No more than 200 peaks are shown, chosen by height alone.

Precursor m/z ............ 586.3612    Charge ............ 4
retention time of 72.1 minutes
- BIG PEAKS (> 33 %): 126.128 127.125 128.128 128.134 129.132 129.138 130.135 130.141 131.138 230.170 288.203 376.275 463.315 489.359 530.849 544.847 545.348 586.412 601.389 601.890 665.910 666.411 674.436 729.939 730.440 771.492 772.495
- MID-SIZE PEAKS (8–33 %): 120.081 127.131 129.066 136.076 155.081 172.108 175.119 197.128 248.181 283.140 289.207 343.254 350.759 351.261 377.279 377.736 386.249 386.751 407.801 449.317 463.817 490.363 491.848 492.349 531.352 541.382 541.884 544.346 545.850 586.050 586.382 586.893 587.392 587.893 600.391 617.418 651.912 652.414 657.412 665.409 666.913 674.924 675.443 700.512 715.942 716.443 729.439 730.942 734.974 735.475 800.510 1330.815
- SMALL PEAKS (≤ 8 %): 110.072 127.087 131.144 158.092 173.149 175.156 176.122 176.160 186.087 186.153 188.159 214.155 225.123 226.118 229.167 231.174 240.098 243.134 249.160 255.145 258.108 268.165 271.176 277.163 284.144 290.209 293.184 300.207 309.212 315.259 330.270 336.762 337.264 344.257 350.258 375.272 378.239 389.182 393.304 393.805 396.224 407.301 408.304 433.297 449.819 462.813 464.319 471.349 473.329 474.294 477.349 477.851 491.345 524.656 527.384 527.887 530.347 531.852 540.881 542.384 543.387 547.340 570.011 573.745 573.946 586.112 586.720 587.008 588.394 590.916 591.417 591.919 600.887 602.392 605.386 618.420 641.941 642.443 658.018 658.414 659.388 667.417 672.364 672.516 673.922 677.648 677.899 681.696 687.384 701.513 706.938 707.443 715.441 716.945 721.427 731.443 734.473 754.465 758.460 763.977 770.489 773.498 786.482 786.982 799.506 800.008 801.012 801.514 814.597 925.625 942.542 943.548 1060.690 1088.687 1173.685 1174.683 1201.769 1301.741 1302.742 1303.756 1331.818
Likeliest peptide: (+229.16)-LK(+229.16)PQYLEQLPGQLK(+229.16), confident, 99%
Formula: C101[13C]12H187N22[15N]3O27
Theoretical neutral mass: 2341.4342 Da
Error: -7.9 ppm
Cleavages seen: 12 of 13
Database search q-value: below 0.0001
Interpreted peaks: 126.128 -> tag reporter | 127.087 -> int. PG-CO | 127.125 -> tag reporter | 127.131 -> tag reporter | 128.128 -> tag reporter | 128.134 -> tag reporter | 129.132 -> tag reporter | 129.138 -> tag reporter | 130.135 -> tag reporter | 130.141 -> tag reporter | 131.138 -> tag reporter | 131.144 -> tag reporter | 136.076 -> immonium Y | 155.081 -> int. PG | 158.092 -> int. GQ-CO | 186.087 -> int. GQ | 225.123 -> int. LE-H2O | 226.118 -> int. PQ | 230.170 -> intact tag | 231.174 -> intact tag isotope | 240.098 -> int. EQ-H2O | 243.134 -> int. LE | 258.108 -> int. EQ | 268.165 -> int. LPG | 283.140 -> int. PGQ | 284.144 -> int. PGQ isotope | 309.212 -> y3 2+ | 315.259 -> a1 | 343.254 -> b1 | 344.257 -> b1 isotope | 350.759 -> b2 2+ | 351.261 -> b2 2+ isotope | 376.275 -> y1 | 377.279 -> y1 isotope | 377.736 -> y5-NH3 2+ | 378.239 -> y5-NH3 2+ isotope | 386.249 -> y5 2+ | 386.751 -> y5 2+ isotope | 389.182 -> int. PQY | 396.224 -> int. QLPG | 463.315 -> b4 2+ | 463.817 -> b4 2+ isotope | 464.319 -> b4 2+ 2nd isotope | 471.349 -> y2-H2O | 489.359 -> y2 | 490.363 -> y2 isotope | 544.847 -> b5 2+ | 545.348 -> b5 2+ isotope | 545.850 -> b5 2+ 2nd isotope | 600.391 -> y3-NH3 | 601.389 -> b6 2+ | 601.890 -> b6 2+ isotope | 602.392 -> b6 2+ 2nd isotope | 617.418 -> y3 | 618.420 -> y3 isotope | 657.412 -> y4-NH3 | 658.414 -> y4-NH3 isotope | 665.910 -> b7 2+ | 666.411 -> b7 2+ isotope | 666.913 -> b7 2+ 2nd isotope | 667.417 -> b7 2+ 3rd isotope | 672.516 -> a2 | 674.436 -> y4 | 675.443 -> y4 isotope | 700.512 -> b2 | 701.513 -> b2 isotope | 721.427 -> b8-NH3 2+ | 729.939 -> b8 2+ | 730.440 -> b8 2+ isotope | 730.942 -> b8 2+ 2nd isotope | 731.443 -> b8 2+ 3rd isotope | 754.465 -> y5-NH3 | 771.492 -> y5 | 772.495 -> y5 isotope | 773.498 -> y5 2nd isotope | 786.482 -> b9 2+ | 786.982 -> b9 2+ isotope | 925.625 -> b4 | 1060.690 -> a5 | 1088.687 -> b5 | 1201.769 -> b6 | 1330.815 -> b7 | 1331.818 -> b7 isotope

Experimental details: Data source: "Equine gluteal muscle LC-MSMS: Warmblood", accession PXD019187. This one is from Equus caballus. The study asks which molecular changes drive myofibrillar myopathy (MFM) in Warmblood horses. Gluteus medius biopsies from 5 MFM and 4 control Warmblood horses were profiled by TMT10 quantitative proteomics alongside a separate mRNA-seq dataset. Experimental condition: strain: Warmblood; material: gluteus medius muscle; mixed groups: myofibrillar myopathy and control horses in one TMT10 set; extract: RIPA buffer protein extract, tryptic peptides. Protease used: trypsin. Measured on Q Exactive HF.